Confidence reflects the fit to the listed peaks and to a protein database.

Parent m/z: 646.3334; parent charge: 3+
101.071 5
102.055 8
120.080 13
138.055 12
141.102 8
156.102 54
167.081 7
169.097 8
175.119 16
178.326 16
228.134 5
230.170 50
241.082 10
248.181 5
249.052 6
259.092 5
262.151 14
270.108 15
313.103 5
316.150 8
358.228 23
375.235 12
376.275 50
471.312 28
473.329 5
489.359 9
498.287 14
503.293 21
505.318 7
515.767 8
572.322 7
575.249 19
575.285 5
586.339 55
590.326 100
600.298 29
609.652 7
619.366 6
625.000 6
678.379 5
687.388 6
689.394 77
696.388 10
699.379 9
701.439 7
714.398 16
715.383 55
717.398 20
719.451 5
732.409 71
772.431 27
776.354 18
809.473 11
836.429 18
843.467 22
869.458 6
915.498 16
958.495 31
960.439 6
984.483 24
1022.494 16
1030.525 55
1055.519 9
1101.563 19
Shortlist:
- [TMT6plex]-QLDEK[Lactyl]DAM[Oxidation]VSQLSR (likely)
Assignments: 175.119: y1, 262.151: y2, 375.235: y3, 503.293: y4, 590.326: y5, 689.394: y6, 836.429: y7, 1022.494: y9, 358.228: b1, 471.312: b2, 586.339: b3, 715.383: b4, 915.498: b5, 1030.525: b6, 515.767: b6(2+), 1101.563: b7, 772.431: y7-64, 843.467: y8-64, 958.495: y9-64, 687.388: a4, 625.000: precursor-64(3+), 316.150: internal K[Lactyl]D, 101.071: immonium Q, 102.055: immonium E, 230.170: intact tag

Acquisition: Taxon: Mus musculus. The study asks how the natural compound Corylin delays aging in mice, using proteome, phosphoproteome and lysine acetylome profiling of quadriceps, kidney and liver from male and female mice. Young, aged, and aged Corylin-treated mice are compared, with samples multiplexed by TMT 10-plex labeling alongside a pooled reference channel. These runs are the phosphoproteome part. Sample details: strain: C57BL/6J; material: quadriceps muscle; extract: TiO2 phosphopeptide enrichment (acetyl-lysine flow-through); sex: male; mixed groups: young, aged, aged + Corylin, pooled reference. Proteins were proteolysed with trypsin. Acquisition instrument: Orbitrap Fusion Lumos.